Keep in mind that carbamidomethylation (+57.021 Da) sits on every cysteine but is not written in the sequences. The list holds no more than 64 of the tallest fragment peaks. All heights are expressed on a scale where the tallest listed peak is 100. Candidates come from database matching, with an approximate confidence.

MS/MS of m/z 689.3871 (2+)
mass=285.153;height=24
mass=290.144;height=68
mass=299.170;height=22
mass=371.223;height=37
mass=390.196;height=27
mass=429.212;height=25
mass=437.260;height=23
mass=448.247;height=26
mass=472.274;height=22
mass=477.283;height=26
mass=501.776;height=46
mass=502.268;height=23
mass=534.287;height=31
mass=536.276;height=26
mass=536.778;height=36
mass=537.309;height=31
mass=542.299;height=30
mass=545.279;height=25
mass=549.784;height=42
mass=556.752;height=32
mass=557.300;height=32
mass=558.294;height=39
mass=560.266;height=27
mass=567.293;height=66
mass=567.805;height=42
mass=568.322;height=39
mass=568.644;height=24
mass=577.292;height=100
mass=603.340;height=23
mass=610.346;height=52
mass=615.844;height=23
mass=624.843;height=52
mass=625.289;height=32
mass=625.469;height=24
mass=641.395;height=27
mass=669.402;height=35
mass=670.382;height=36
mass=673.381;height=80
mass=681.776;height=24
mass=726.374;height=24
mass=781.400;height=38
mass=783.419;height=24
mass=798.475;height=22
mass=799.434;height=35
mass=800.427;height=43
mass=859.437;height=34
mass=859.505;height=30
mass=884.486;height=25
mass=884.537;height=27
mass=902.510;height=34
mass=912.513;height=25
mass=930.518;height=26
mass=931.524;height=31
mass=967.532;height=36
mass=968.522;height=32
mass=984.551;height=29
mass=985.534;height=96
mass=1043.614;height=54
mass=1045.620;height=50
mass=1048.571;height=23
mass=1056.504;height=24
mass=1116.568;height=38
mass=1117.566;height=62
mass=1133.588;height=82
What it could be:
1. K(carb)YLEKPVTMLL 75%
2. (carb)-KYLEKPVTMLL 15%
The site of the modification is ambiguous.
Interpreted peaks under the best match: {"internal LEK": 371.22, "internal PVTM": 429.21, "b3": 448.25, "b8++": 501.78, "internal YLEK": 534.29, "b9-H2O++": 558.29, "b4-NH3": 560.27, "b9++": 567.29, "b4": 577.29, "y6": 673.38, "b7-NH3": 884.49, "y8-H2O": 912.51, "y8": 930.52, "b8-H2O": 984.55, "b8-NH3": 985.53, "y9": 1043.61, "b9-NH3": 1116.57, "b9": 1133.59}

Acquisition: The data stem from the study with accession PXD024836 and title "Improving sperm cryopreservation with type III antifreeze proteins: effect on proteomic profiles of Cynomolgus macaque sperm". Sample conditions: organism: Macaca fascicularis; material: sperm. Peptides were generated by digestion with trypsin. Acquired on timsTOF Pro.